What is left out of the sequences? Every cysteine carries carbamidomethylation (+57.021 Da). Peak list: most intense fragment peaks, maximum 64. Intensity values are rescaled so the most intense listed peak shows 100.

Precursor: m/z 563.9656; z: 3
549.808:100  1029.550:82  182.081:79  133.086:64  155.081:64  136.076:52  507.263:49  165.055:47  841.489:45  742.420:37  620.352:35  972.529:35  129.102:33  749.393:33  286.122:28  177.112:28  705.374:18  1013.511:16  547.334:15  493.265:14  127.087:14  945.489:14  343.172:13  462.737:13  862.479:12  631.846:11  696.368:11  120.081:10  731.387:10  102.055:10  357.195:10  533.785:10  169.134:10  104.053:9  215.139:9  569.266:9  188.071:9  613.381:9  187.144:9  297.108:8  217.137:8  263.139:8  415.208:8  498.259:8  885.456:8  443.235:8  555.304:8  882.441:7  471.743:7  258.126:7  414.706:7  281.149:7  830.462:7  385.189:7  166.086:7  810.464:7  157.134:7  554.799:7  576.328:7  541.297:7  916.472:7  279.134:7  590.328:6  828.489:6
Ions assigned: 102.055 [immonium E], 136.076 [immonium Y], 182.081 [y1], 263.139 [y2-H2O], 281.149 [y2], 343.172 [b3], 533.785 [b10++], 569.266 [b5], 590.328 [b11++], 631.846 [b12-H2O++], 696.368 [b13-H2O++], 705.374 [b13++]
Peptide candidates:
1. RGEPEKLGQALTEVY | confident, 99%
PTMs: none | Molecular formula: C74H120N20O25 | Monoisotopic mass: 1688.8733 Da | Precursor error: +1.0 ppm | Share of listed intensity explained: 19% | Protein match: Vigilin (HDLBP, Q00341) | Precursor neutral mass: 1688.875 Da | Residues the ladder does not order: R1-E3, P4-E5, K6-A10, T12-E13

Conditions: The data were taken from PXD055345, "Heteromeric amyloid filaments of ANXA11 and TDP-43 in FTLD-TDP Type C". Sampled organism(s): Homo sapiens. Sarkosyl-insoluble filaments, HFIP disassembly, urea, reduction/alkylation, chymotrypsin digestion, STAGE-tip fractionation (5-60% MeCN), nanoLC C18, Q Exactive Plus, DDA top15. The sample: material: prefrontal cortex, sarkosyl-insoluble filament extract; clinical group: FTLD-TDP type C; extract: sarkosyl-insoluble, chymotrypsin digest; fraction: 3. Peptides were generated by digestion with chymotrypsin. Which instrument and fragmentation? Q Exactive Plus and HCD.